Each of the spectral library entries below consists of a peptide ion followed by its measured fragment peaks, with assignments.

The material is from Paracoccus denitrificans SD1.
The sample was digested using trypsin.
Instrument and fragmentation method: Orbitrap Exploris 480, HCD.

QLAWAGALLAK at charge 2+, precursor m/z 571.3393
(84.045,178) = imm Q-NH3
(84.081,173) = imm K-NH3
(86.097,936) = imm L/I
(101.071,144) = a1
(104.053,113)
(110.072,284)
(120.081,782)
(129.066,75) = int AG
(129.102,244) = y1-H2O
(130.065,82)
(130.086,203) = y1-NH3
(136.076,281)
(147.113,360) = y1
(159.092,999) = imm W
(169.133,85)
(175.119,138)
(183.149,119)
(187.086,145)
(196.144,385)
(197.128,436)
(200.140,80) = y2-H2O
(203.118,715)
(211.144,74)
(214.155,808) = a2
(218.150,365) = y2
(224.139,311) = b2-H2O
(225.123,126) = b2-NH3
(230.129,111) = int AW-CO
(242.150,488) = b2
(246.156,229)
(251.121,572)
(258.124,219) = int AW
(268.164,133)
(274.187,96)
(279.117,99)
(295.176,189) = b3-H2O
(296.159,100) = b3-NH3
(301.130,100)
(313.187,445) = b3
(331.234,228) = y3
(374.241,81)
(398.276,81)
(406.736,220) = y8-NH3²⁺
(426.273,117)
(444.318,117) = y4
(454.244,177)
(482.240,181) = b4-NH3
(497.309,74)
(561.322,86)
(562.334,579) = p-H2O²⁺
(618.321,109)
(643.413,814) = y7
(659.745,86)
(666.849,367)
(674.399,75)
(680.351,139) = b7-H2O
(683.384,87)
(729.420,83)
(793.436,175) = b8-H2O
(829.493,350) = y8
(861.481,128)
(862.486,361)
(900.529,653) = y9
(906.523,90) = b9-H2O
Match confidence: 99%

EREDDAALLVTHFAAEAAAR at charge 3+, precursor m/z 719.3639
(157.097,83)
(157.133,98) = int AL-CO
(159.092,147)
(161.092,114)
(175.119,412) = y1
(183.113,94) = int VT-H2O
(185.128,98) = int AL
(185.165,380) = int LV-CO
(189.087,111)
(201.123,82) = int VT
(211.143,93)
(213.160,502) = int LV
(258.145,91)
(270.181,90)
(284.195,85)
(285.134,94) = int HF
(318.144,98)
(362.700,250)
(383.218,111)
(403.238,78)
(442.264,78)
(450.705,99) = b8²⁺
(472.242,405) = y9²⁺
(507.248,109) = b9²⁺
(517.272,130) = y5
(522.761,142) = y10²⁺
(557.818,637)
(588.310,255) = y6
(607.306,99) = b11²⁺
(614.357,259)
(620.800,81)
(659.346,905) = y7
(661.296,86)
(666.831,138) = b12-H2O²⁺
(675.831,111) = b12²⁺
(676.349,287) = y19³⁺
(698.356,140)
(713.363,276) = p-H2O³⁺
(714.023,303)
(724.391,815)
(734.387,87)
(735.381,80)
(749.375,245) = b13²⁺
(787.318,498) = b7
(790.392,79)
(797.488,519)
(806.415,999) = y8
(897.469,87)
(900.404,709) = b8
(910.453,455)
(943.482,492) = y9
(956.464,91)
(1011.497,507)
(1013.493,607) = b9
(1016.494,79)
(1017.576,88)
(1044.527,515) = y10
(1112.565,291) = b10
(1114.618,968)
(1143.586,136) = y11
(1144.572,105)
(1195.592,228) = b11-H2O
(1213.599,253) = b11
(1282.624,410)
Match confidence: 99%

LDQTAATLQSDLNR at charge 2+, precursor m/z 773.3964
(113.060,43)
(129.102,68)
(136.076,48)
(147.113,30)
(173.092,78) = int TA
(175.119,127) = y1
(185.092,49)
(186.087,56)
(201.123,90) = a2
(212.103,125) = int QT-H2O
(215.140,47) = int TL
(229.118,181) = b2
(230.115,120) = int QT
(242.149,55) = int LQ
(244.092,136) = int DQ
(244.129,68) = int TAA
(246.145,64)
(254.150,48)
(289.161,77) = y2
(300.156,47)
(327.129,111) = int DQT-H2O
(329.180,40) = a3
(345.140,104) = int DQT
(355.160,40)
(357.177,256) = b3
(357.215,33) = int AATL
(383.192,68)
(398.166,140)
(402.246,189) = y3
(416.178,74) = int DQTA
(438.197,30)
(440.211,102) = b4-H2O
(458.224,134) = b4
(466.231,59)
(511.249,118) = b5-H2O
(517.275,124) = y4
(529.262,107) = b5
(582.288,73) = b6-H2O
(600.298,58) = b6
(604.305,365) = y5
(641.329,66)
(645.257,64)
(650.333,116) = y12-H2O²⁺
(683.335,84) = b7-H2O
(686.285,63)
(700.275,91)
(708.791,57)
(709.283,438)
(714.353,65) = y6-H2O
(715.340,77) = y6-NH3
(732.362,470) = y6
(755.820,70)
(758.328,131)
(764.322,326)
(764.814,222)
(845.446,509) = y7
(946.495,877) = y8
(999.521,81) = y9-H2O
(1017.532,999) = y9
(1063.479,47)
(1088.569,641) = y10
(1105.533,53)
(1176.569,85)
(1189.618,405) = y11
Match confidence: 99%

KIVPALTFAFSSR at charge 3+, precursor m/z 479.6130
(99.056,31)
(101.071,19)
(102.056,33)
(110.072,85)
(120.074,20)
(120.081,999) = imm F
(123.081,18)
(129.094,19)
(129.102,173)
(130.065,19)
(135.707,19)
(136.076,99)
(143.119,34)
(147.113,38)
(159.092,22)
(169.096,68) = int PA
(169.133,26)
(175.119,81) = y1
(178.509,24)
(183.149,87)
(187.087,26)
(191.118,112) = int FA-CO
(197.162,21)
(199.182,19)
(201.124,20)
(219.113,46) = int FA
(221.128,105) = int TF-CO
(233.161,21)
(248.629,29) = y4²⁺
(249.123,44) = int TF
(257.092,33)
(270.159,26)
(271.000,19)
(282.180,43) = int PAL
(323.243,29) = b3-H2O
(332.156,32) = y3-NH3
(341.255,83) = b3
(349.182,227) = y3
(353.237,105) = b7-H2O²⁺
(365.217,42)
(383.229,39) = int PALT
(404.261,22)
(450.224,24)
(496.252,505) = y4
(509.344,215) = b5
(512.260,153)
(539.788,78) = y10-H2O²⁺
(567.288,558) = y5
(590.306,35)
(594.830,23)
(622.430,249) = b6
(686.442,33)
(705.467,120) = b7-H2O
(706.479,28)
(714.357,311) = y6
(723.472,178) = b7
(815.407,134) = y7
(870.538,42) = b8
(1023.513,30)
(1206.761,22)
(1414.470,24)
Match confidence: 99%

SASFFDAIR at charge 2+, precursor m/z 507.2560
(72.081,499)
(74.061,304)
(84.081,89)
(86.097,999) = imm L/I
(87.056,85)
(104.053,45)
(110.072,162)
(120.081,432) = imm F
(129.102,154)
(130.086,54)
(131.082,571) = a2
(136.076,475)
(142.110,110)
(143.118,76)
(147.113,113)
(157.133,40)
(159.076,391) = b2
(159.091,108)
(169.134,77)
(175.118,189) = y1
(183.150,90)
(187.144,56)
(188.103,42)
(193.097,107)
(197.128,93)
(207.113,256) = int SF-CO
(211.144,50)
(215.139,60)
(216.097,42)
(217.134,39)
(228.098,85) = b3-H2O
(232.140,44)
(235.107,74) = int SF
(235.144,357)
(246.109,108) = b3
(263.138,182)
(266.161,40)
(270.193,39) = y2-H2O
(275.179,41)
(284.170,75)
(288.205,68) = y2
(311.171,39) = y5²⁺
(347.169,54)
(359.239,174) = y3
(360.192,83)
(391.250,46)
(409.246,84)
(418.204,44)
(419.214,42) = y7-H2O²⁺
(466.312,60)
(474.266,180) = y4
(523.335,45)
(528.291,203)
(549.352,101)
(567.361,169)
(605.365,188)
(621.334,437) = y5
(652.448,49)
(670.385,62)
(680.446,127)
(738.430,115)
(752.432,184)
(768.407,184) = y6
(855.434,365) = y7
Match confidence: 99%